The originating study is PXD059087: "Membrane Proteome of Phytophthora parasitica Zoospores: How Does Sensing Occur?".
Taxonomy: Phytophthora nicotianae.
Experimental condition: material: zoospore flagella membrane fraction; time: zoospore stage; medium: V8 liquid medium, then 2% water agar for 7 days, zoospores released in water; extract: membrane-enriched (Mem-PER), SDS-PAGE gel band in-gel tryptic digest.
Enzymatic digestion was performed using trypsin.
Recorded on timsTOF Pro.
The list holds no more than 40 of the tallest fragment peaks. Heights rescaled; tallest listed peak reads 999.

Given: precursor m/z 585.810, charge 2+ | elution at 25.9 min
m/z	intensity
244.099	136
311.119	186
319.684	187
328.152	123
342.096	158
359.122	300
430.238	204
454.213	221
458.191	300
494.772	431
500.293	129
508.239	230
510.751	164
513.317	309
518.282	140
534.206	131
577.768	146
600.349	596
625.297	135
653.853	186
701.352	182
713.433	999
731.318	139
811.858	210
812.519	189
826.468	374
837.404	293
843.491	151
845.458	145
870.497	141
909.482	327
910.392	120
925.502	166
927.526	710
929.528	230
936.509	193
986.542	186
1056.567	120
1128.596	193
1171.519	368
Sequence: DQDVISGLAPR
Certainty: very strong, 99%
Theoretical neutral mass: 1169.6041 Da
Explained intensity: 34%
Neutral mass: 1169.605 Da
Residues the ladder does not order: D1-Q2, G7-R11
Peak assignments: b3-NH3 at 342.096, b3 at 359.122, b4 at 458.191, y5 at 513.317, y6 at 600.349, y7 at 713.433, y9 at 927.526